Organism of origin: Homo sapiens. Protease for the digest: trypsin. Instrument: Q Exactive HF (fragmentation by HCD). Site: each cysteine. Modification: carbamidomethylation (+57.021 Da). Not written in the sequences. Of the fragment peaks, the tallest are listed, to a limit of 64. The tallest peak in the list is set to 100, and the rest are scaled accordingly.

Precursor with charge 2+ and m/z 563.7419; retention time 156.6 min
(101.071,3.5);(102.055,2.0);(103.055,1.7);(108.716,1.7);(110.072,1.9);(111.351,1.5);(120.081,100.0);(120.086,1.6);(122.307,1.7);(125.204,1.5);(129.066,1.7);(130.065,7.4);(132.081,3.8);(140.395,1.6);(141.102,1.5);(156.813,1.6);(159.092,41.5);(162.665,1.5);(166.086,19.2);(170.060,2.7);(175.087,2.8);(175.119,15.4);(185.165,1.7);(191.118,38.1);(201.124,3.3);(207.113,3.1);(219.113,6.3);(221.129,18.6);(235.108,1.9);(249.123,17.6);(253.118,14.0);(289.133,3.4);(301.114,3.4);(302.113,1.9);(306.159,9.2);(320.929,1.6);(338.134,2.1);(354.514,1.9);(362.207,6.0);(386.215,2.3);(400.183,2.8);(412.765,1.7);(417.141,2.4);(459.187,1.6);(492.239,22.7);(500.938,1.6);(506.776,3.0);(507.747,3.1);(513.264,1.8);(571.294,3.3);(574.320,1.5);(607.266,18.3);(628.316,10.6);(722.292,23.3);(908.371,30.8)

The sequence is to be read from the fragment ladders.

A neutral mass of 1125.469 Da follows from the precursor at m/z 563.7419 with charge 2+.

y series from the C-terminal end, starting value H2O + H+ (19.018):
y1 175.119: +156.101 = R
y2 306.159: +131.040 = M
y3 492.239: +186.080 = W
y4 607.266: +115.027 = D
y5 722.292: +115.026 = D
y6 908.371: +186.079 = W
Delta (MH+ - last y): 218.11 = a gap, perhaps A + F

The steps fix <gap 218.11>WDDWMR, where a mass stands for residues that they leave open.

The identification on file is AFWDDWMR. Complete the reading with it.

AF weighs 218.106, for the gap of 218.11.
Peptide mass: 1125.470 Da (calculated).

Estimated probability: 99%
Fragment ions: 120.081 F immonium, 159.092 W immonium, 175.119 y1, 191.118 a2, 219.113 b2, 289.133 y2-NH3, 302.113 int(WD), 306.159 y2, 417.141 int(WDD), 492.239 y3, 607.266 y4, 722.292 y5, 908.371 y6